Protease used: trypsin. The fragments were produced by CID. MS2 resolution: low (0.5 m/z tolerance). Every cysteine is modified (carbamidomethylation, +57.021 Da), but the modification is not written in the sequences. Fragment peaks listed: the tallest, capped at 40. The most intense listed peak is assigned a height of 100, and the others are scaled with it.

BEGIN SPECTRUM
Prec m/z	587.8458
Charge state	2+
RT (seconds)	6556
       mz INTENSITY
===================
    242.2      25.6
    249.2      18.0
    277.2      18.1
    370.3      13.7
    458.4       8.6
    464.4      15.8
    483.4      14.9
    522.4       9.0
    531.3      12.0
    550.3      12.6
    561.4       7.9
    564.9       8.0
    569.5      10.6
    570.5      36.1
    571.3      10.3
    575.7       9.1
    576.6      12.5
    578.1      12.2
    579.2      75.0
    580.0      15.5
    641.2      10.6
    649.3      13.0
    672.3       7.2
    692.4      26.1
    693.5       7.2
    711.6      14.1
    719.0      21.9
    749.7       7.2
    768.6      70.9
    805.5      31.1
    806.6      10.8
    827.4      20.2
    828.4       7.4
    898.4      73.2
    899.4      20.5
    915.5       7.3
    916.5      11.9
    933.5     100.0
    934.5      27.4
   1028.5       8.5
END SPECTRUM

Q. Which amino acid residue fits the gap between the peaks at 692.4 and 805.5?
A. The peaks are 113.1 apart, matching leucine or isoleucine (L/I) with residue mass 113.1.

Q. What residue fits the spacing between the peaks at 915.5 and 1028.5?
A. Here the gap is 113.0, a match for leucine or isoleucine (L/I) with its residue mass of 113.1.

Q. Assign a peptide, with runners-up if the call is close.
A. LQQLLDGFIK, probability 99%

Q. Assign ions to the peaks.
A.
mz,ion
933.5,y8
579.2,p-H2O(2+)
768.6,b7
805.5,y7
934.5,y8 M+1
692.4,y6
242.2,b2
464.4,y4
483.4,b4
370.3,b3
531.3,y9(2+)
806.6,y7 M+1
1028.5,b9
561.4,y5-H2O
915.5,b8

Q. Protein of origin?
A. Eukaryotic translation initiation factor 5 (CGI_10013849, K1Q8L9), residues 86 to 95 (not unique: other genes encoding it, 1).

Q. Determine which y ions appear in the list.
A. y4, y6, y7, y8 and y9.